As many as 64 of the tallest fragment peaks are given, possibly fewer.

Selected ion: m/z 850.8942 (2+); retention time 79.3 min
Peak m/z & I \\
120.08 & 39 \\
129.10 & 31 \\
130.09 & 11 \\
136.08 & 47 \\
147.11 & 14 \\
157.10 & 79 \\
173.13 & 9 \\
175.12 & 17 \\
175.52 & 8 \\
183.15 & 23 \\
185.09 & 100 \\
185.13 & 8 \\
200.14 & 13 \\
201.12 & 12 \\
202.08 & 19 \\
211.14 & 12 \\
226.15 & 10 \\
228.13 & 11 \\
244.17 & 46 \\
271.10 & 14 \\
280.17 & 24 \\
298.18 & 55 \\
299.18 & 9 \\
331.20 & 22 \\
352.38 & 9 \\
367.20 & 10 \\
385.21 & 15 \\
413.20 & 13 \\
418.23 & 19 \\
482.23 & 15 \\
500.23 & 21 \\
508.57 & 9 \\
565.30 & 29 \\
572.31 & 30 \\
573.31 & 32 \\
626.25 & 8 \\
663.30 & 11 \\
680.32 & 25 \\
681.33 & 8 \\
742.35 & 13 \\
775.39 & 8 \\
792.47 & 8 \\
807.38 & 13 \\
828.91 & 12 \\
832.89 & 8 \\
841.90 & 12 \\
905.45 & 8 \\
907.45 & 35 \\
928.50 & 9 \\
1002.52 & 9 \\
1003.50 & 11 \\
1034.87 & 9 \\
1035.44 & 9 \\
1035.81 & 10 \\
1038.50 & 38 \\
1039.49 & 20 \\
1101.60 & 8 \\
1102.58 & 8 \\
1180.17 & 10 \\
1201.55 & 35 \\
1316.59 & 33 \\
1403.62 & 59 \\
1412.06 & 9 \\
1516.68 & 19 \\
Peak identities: {"immonium F": 120.08, "y1-H2O": 129.10, "y1-NH3": 130.09, "immonium Y": 136.08, "y1": 147.11, "a2": 157.10, "internal LS-CO": 173.13, "internal PL-CO": 183.15, "b2": 185.09, "internal NL-CO": 200.14, "internal LS": 201.12, "internal PL": 211.14, "y2-H2O": 226.15, "internal NL": 228.13, "y2": 244.17, "b3-H2O": 280.17, "b3": 298.18, "y3": 331.20, "b4-H2O": 367.20, "b4": 385.21, "internal PLSD": 413.20, "y4": 418.23, "b5-H2O": 482.23, "b5": 500.23, "y5": 565.30, "b6": 663.30, "y6": 680.32, "y7-H2O": 775.39, "y14^2": 807.38, "prec-H2O^2": 841.90, "y8": 907.45, "y9": 1038.50, "y10": 1201.55, "y11": 1316.59, "y12": 1403.62, "y13": 1516.68}
Rank 1: SPLSDYMNLDFSSPK (0.99)
PTMs: none
Molecular formula: C75H113N17O26S
Theoretical neutral mass: 1699.7763 Da
Precursor mass error: -1.5 ppm
Explained intensity: 75%
Cleavages seen: 13 of 14
Source protein: Insulin receptor substrate 2 (IRS2, Q9Y4H2)
Residues: 973-987
Neutral mass: 1699.774 Da
Residues whose order the peaks leave open: N8-L9

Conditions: The material is from Homo sapiens. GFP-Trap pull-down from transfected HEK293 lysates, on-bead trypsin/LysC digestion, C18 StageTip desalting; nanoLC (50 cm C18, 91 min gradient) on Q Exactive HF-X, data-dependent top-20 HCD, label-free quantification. The sample: strain: HEK293; material: cell lysate; extract: GFP-Trap affinity pull-down. Digested with trypsin. Spectra from Q Exactive HF-X, fragmentation method HCD.